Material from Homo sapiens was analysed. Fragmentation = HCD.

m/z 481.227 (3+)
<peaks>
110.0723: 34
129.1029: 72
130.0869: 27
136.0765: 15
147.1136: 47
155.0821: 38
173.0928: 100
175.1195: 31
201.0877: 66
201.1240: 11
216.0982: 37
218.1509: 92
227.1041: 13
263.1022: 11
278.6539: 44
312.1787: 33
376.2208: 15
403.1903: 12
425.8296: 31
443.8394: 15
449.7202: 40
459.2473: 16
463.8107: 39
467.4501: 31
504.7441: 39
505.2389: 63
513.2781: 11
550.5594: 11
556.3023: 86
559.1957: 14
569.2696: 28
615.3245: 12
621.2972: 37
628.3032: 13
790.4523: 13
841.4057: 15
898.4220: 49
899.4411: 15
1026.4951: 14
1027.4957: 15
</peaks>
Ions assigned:
y1	175.1195
y2	312.1787
y3	459.2473
y4	556.3023
y4(2+)	278.6539
y8	841.4057
y9	898.4220
y9(2+)	449.7202
y10	1026.4951
y12(2+)	621.2972
b2	201.0877
y10-17(2+)	505.2389
y11-17(2+)	569.2696
a2	173.0928
int(SQ)	216.0982
immonium H	110.0723
y10 13C	1027.4957
Sequence: AESQQGGGGNPFHR
Estimated confidence: 0.99
Mods: none | Monoisotopic mass: 1440.6494 Da | Intensity explained: 54% | Source protein: DnaJ homolog subfamily C member 3 (DNAJC3, Q13217) | Protein's organism: Homo sapiens | Measured neutral mass: 1440.659 Da | Order taken from the database: A1-E2, S3-Q4, G7-N10